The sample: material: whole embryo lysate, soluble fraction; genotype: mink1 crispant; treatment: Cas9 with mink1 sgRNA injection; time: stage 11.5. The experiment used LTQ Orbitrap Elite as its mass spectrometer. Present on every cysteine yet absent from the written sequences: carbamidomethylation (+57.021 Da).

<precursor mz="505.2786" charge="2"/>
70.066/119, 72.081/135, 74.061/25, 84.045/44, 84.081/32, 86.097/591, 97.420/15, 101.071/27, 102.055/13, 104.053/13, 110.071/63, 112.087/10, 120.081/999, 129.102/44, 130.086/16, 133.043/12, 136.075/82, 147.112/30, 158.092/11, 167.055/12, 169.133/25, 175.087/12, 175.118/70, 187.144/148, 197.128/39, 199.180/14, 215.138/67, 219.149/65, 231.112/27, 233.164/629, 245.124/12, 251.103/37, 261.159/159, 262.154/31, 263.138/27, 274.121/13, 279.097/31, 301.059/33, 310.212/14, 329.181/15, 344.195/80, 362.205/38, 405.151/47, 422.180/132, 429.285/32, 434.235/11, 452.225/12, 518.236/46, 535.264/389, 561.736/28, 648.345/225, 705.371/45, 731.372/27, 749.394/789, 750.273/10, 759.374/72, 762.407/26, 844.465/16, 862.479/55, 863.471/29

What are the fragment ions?
175.118 = y_1 +R, 422.180 = y_3 +CS, 535.264 = y_4 +L, 648.345 = y_5 +I, 749.394 = y_6 +T, 862.479 = y_7 +L, 261.159 = b_2 +FL, 362.205 = b_3 +T, 158.092 = y_1-NH3, 245.124 = y_2-NH3, 405.151 = y_3-NH3, 518.236 = y_4-NH3, 844.465 = y_7-H2O, 344.195 = b_3-H2O, 233.164 = a_2, 187.144 = LT-CO internal, 197.128 = LT-H2O internal, 215.138 = LT internal, 274.121 = LC internal, 74.061 = imm. T, 86.097 = imm. L/I, 112.087 = imm. R-NH3, 120.081 = imm. F, 133.043 = imm. C(cam), 863.471 = y_7 iso1

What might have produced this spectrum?
FLTILCSR
How sure: 0.99
Close rivals: none

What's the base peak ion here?
m/z 120.081, ion imm. F, the immonium ion of phenylalanine.